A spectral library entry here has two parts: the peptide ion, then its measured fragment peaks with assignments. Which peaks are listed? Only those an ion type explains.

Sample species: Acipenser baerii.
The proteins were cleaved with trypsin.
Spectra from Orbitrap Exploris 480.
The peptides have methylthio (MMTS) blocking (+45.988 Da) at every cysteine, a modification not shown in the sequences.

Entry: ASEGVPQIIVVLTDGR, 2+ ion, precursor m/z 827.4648
226.117 (13) = internal-PQ
232.140 (8) = y(2)
274.106 (4) = internal-SEG
327.133 (5) = b(4)-H2O
339.204 (7) = internal-PQI
345.138 (8) = b(4)
426.196 (3) = b(5)-H2O
561.299 (4) = y(5)
660.368 (7) = y(6)
759.437 (10) = y(7)
872.523 (14) = y(8)
985.609 (13) = y(9)
1210.716 (100) = y(11)
Posterior probability: 99%

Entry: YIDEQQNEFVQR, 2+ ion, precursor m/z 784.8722
136.076 (31) = imm Y
175.120 (14) = y(1)
245.076 (7) = internal-DE
249.160 (64) = a(2)
257.124 (2) = internal-QQ
277.155 (18) = b(2)
303.178 (19) = y(2)
373.136 (6) = internal-DEQ
392.182 (17) = b(3)
402.246 (15) = y(3)
493.230 (3) = a(4)
503.208 (3) = b(4)-H2O
521.224 (7) = b(4)
549.314 (21) = y(4)
649.284 (6) = b(5)
678.358 (14) = y(5)
792.399 (35) = y(6)
891.377 (4) = b(7)
903.435 (8) = y(7)-NH3
920.459 (44) = y(7)
1020.435 (4) = b(8)
1030.499 (4) = y(8)-H2O
1031.490 (8) = y(8)-NH3
1048.517 (34) = y(8)
1160.543 (4) = y(9)-NH3
1177.559 (21) = y(9)
1266.559 (3) = b(10)
1275.561 (16) = y(10)-NH3
1292.585 (100) = y(10)
1405.663 (4) = y(11)
Posterior probability: 99%

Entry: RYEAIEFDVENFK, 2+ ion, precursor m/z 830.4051
120.081 (89) = imm F
136.076 (49) = imm Y
147.111 (74) = y(1)
408.227 (15) = y(3)
633.339 (15) = b(5)
762.384 (27) = b(6)
909.448 (23) = b(7)
1024.473 (100) = b(8)
1123.539 (31) = b(9)
1224.589 (21) = a(10)
1252.588 (55) = b(10)
1366.627 (43) = b(11)
Posterior probability: 99%